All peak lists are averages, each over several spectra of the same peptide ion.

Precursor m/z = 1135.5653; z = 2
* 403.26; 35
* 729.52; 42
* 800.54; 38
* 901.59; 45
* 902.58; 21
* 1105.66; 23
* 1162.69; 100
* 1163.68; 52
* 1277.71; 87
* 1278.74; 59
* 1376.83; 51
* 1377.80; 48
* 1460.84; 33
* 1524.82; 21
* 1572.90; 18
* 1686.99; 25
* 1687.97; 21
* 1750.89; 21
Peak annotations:
mz,ion
403.26,b4-H2O
729.52,y6
800.54,y7
901.59,y8
902.58,y8 iso1
1105.66,y10
1162.69,y11
1163.68,y11 iso1
1277.71,y12
1278.74,y12 iso1
1376.83,y13
1377.80,y13 iso1
1524.82,b15-NH3
1750.89,y16
Top candidate: YVSAVNLM(+15.99)VDGGFTAVNNNLR (prob. 90%)
Elemental formula: C98H156N28O32S
Matched intensity: 87%

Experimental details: Biological source: Zea mays. Fragmented by HCD. Fragments were measured at unit resolution, so match them within 0.5 m/z.